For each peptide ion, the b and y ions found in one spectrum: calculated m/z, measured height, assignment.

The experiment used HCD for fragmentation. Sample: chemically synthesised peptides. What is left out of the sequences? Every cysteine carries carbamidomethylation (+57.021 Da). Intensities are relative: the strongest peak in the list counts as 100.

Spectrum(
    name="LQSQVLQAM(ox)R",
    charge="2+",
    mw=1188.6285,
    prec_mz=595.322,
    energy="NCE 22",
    mz=[175.119, 242.150, 322.154, 329.182, 393.191, 431.234, 457.241, 474.750, 521.250, 538.779, 556.309, 634.334, 669.393, 733.403, 797.452, 861.461, 868.489, 948.493, 1015.524, 1076.552],
    h=[5, 79, 5, 10, 17, 1, 9, 10, 27, 13, 19, 42, 9, 20, 6, 13, 2, 100, 3, 1],
    ion=["y1", "b2", "y2", "b3", "y3", "y7(2+)", "b4", "y8(2+)", "y4", "y9(2+)", "b5", "y5", "b6", "y6", "b7", "y7", "b8", "y8", "b9", "y9"]
)

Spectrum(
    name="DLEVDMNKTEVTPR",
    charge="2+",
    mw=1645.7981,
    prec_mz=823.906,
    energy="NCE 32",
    mz=[175.119, 229.118, 272.172, 358.161, 373.219, 415.740, 457.229, 472.288, 472.762, 538.282, 572.256, 595.795, 601.330, 645.330, 702.378, 709.851, 766.393, 817.340, 830.473, 944.516, 1046.482, 1075.556, 1175.525, 1190.583, 1274.593, 1289.652, 1418.694],
    h=[7, 83, 28, 95, 30, 2, 14, 27, 6, 17, 15, 22, 28, 44, 73, 43, 24, 2, 37, 59, 6, 54, 3, 100, 2, 35, 12],
    ion=["y1", "b2", "y2", "b3", "y3", "y7(2+)", "b4", "y4", "y8(2+)", "y9(2+)", "b5", "y10(2+)", "y5", "y11(2+)", "y6", "y12(2+)", "y13(2+)", "b7", "y7", "y8", "b9", "y9", "b10", "y10", "b11", "y11", "y12"]
)

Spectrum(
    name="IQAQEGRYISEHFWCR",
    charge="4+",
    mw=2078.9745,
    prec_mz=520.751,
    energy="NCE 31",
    mz=[175.119, 242.150, 335.150, 403.182, 504.238, 511.219, 520.592, 547.253, 589.939, 613.618, 656.304, 668.297, 755.854, 805.356, 820.375, 884.405, 919.923, 1021.431],
    h=[3, 13, 5, 16, 7, 4, 1, 4, 10, 100, 25, 28, 9, 7, 20, 9, 3, 5],
    ion=["y1", "b2", "y2", "y5(2+)", "y11(3+)", "y7(2+)", "b13(3+)", "y12(3+)", "y13(3+)", "y14(3+)", "y15(3+)", "y4", "y11(2+)", "y5", "y12(2+)", "y13(2+)", "y14(2+)", "y7"]
)

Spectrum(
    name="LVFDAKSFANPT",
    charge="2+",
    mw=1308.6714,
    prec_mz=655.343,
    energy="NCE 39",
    mz=[120.066, 213.160, 217.118, 331.161, 360.228, 402.198, 475.255, 546.292, 547.287, 549.267, 674.387, 761.419, 764.394, 835.431, 908.488, 950.458, 979.525, 1093.568, 1097.526],
    h=[1, 28, 100, 3, 1, 2, 4, 3, 1, 6, 1, 3, 1, 1, 1, 1, 1, 1, 1],
    ion=["y1", "b2", "y2", "y3", "b3", "y4", "b4", "b5", "b10(2+)", "y5", "b6", "b7", "y7", "y8", "b8", "y9", "b9", "b10", "y10"]
)

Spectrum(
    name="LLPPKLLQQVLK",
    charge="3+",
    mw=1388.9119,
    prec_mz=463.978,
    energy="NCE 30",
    mz=[147.113, 227.175, 244.166, 260.197, 485.326, 533.853, 582.379, 728.466, 841.551, 969.646, 1066.698],
    h=[16, 15, 4, 6, 5, 29, 100, 4, 5, 3, 5],
    ion=["y1", "b2", "y4(2+)", "y2", "y8(2+)", "y9(2+)", "y10(2+)", "y6", "y7", "y8", "y9"]
)

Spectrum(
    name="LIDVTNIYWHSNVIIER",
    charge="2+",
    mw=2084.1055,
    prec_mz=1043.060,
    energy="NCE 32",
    mz=[175.119, 227.175, 304.162, 342.202, 417.246, 441.271, 484.270, 530.330, 542.318, 577.309, 629.398, 656.361, 658.841, 715.383, 743.441, 769.445, 772.404, 822.928, 830.473, 872.462, 929.976, 932.509, 967.532, 986.518, 1118.588, 1153.611, 1255.647, 1316.675, 1429.759, 1543.802, 1555.790, 1644.849],
    h=[22, 17, 16, 74, 23, 14, 4, 18, 11, 2, 7, 24, 6, 6, 14, 18, 9, 18, 61, 14, 17, 7, 100, 2, 3, 87, 5, 95, 16, 16, 2, 11],
    ion=["y1", "b2", "y2", "b3", "y3", "b4", "y8(2+)", "y4", "b5", "y9(2+)", "y5", "b6", "y10(2+)", "y11(2+)", "y6", "b7", "y12(2+)", "y13(2+)", "y7", "y14(2+)", "y15(2+)", "b8", "y8", "y16(2+)", "b9", "y9", "b10", "y10", "y11", "y12", "b13", "y13"]
)

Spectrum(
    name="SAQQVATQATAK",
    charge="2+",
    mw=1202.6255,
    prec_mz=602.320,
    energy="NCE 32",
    mz=[147.113, 159.076, 218.150, 287.135, 310.174, 319.198, 390.235, 415.194, 518.293, 619.341, 690.378, 789.446, 917.505, 1057.527],
    h=[16, 29, 24, 30, 3, 29, 29, 21, 13, 39, 100, 57, 33, 4],
    ion=["y1", "b2", "y2", "b3", "y6(2+)", "y3", "y4", "b4", "y5", "y6", "y7", "y8", "y9", "b11"]
)